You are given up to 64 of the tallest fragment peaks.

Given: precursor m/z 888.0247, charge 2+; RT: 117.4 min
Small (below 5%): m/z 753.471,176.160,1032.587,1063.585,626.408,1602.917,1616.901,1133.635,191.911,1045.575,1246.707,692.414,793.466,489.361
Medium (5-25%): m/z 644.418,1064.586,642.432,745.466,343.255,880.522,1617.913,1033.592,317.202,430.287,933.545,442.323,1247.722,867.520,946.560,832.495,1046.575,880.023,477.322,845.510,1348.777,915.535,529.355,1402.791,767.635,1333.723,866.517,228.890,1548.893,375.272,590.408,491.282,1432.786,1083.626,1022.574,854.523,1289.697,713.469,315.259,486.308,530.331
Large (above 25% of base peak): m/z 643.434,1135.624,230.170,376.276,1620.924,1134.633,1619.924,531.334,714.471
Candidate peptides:
- [TMT6plex]-LVSYTQTYLTK[TMT6plex], firm, 99%
PTMs: a TMT 6/10/11-plex tag on the N-terminus and a TMT 6/10/11-plex tag on K11
Backbone bonds with an ion: 10 of 10
Precursor neutral mass: 1774.035 Da
Order not fixed by the main ion series: none
Fragment assignments: 230.170 -> intact tag | 315.259 -> a1 | 343.255 -> b1 | 376.276 -> y1 | 442.323 -> b2 | 477.322 -> y2 | 529.355 -> b3 | 590.408 -> y3 | 692.414 -> b4 | 753.471 -> y4 | 793.466 -> b5 | 854.523 -> y5 | 1022.574 -> b7 | 1083.626 -> y7 | 1333.723 -> y9 | 1432.786 -> y10

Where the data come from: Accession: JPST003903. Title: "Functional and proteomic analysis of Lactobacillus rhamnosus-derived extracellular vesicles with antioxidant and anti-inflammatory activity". Species of origin: Lacticaseibacillus rhamnosus. Experimental condition: strain: BS-Pro-8 (KCTC 15876BP); material: bacterial vesicles (extracellular vesicles and cell-derived vesicles, pooled); method: TMT 6-plex, nano-LC C18, Orbitrap Exploris 480; tmt channels: extracellular vesicles and cell-derived vesicles. Digested with trypsin. Spectra were acquired by HCD fragmentation.